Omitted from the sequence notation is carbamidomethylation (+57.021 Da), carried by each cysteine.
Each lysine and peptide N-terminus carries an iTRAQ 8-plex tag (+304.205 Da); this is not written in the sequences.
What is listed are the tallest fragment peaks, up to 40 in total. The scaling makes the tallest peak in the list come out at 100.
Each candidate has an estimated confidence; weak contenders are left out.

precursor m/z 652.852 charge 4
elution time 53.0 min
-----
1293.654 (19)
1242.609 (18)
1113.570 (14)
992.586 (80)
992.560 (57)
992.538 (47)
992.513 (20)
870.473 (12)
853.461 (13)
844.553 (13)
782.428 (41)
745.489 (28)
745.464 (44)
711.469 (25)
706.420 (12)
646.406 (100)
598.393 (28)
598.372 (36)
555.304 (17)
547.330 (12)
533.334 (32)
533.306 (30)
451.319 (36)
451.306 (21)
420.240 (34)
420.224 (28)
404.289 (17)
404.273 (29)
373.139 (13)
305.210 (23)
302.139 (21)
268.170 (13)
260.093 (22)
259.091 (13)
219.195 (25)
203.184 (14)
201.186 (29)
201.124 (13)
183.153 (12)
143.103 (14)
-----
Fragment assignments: [(555.304, "y5"), (782.428, "y8"), (992.560, "y10"), (420.240, "b1"), (533.334, "b2"), (646.406, "b3"), (745.464, "b4"), (844.553, "b5")]
Sequences that fit:
1. DILVVSGDLVSDVPLGAVAATHR [good]
Modified residues: only the fixed ones
Theoretical neutral mass: 2607.4539 Da
Matched intensity: 31%
Bonds covered: 8 of 22
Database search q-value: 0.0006
Residues whose order the peaks leave open: S6-V13, P14-L15, G16-V18, A19-R23

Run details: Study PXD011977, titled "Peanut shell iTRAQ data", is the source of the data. The sample comes from Arachis hypogaea. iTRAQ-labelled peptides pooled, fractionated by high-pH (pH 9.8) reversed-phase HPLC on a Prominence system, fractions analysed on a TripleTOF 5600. The sample: run type: fraction series; material: shell; extract: high-pH reversed-phase peptide fraction; itraq channels: mixed treatment conditions. Peptides were generated by digestion with trypsin. Which instrument? TripleTOF 5600.